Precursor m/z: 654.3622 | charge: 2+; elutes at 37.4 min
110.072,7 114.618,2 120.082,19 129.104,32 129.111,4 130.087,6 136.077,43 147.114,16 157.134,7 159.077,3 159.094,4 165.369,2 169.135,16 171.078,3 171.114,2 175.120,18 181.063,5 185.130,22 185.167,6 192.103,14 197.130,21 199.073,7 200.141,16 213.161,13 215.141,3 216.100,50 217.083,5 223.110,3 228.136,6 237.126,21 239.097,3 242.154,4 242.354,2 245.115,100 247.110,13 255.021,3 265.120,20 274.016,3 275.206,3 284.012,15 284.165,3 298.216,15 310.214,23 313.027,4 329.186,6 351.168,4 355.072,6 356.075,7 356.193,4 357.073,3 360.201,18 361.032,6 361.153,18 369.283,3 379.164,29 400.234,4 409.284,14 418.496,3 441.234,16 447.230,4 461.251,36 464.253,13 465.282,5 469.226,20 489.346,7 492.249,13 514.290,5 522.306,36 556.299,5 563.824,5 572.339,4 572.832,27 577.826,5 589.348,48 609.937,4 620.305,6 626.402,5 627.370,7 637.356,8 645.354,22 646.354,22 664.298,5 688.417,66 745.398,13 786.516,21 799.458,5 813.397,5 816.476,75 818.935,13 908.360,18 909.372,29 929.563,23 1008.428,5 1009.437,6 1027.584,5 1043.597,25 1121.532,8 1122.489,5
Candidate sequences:
* YTNLQVKTGQR | confident
Mods: none | Molecular formula: C56H94N18O18 | Precursor mass error: +8.0 ppm | Backbone bonds with an ion: 9 of 10 | Protein match: Mechanosensitive cation channel TMEM63A (TMEM63A, O94886) | Protein positions: 286-296 | Organism: Homo sapiens | Precursor neutral mass: 1306.710 Da
Peak identities:
136.08,immonium Y
159.08,int(TG)
175.12,y1+
200.14,int(NL-CO)
216.10,int(TN)
228.14,int(NL)
237.13,a2+
242.15,int(LQ)
247.11,b2-H2O+
265.12,b2+
329.19,int(TNL)
351.17,a3+
356.19,int(NLQ)
360.20,y3+
361.15,b3-H2O+
379.16,b3+
461.25,y4+
464.25,a4+
465.28,y8++
492.25,b4+
522.31,y9++
563.82,y10-H2O++
572.83,y10++
589.35,y5+
620.31,b5+
645.35,precursor-H2O++
688.42,y6+
816.48,y7+
929.56,y8+
1043.60,y9+

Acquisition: The sample was taken from Homo sapiens. Peptides were fragmented with HCD.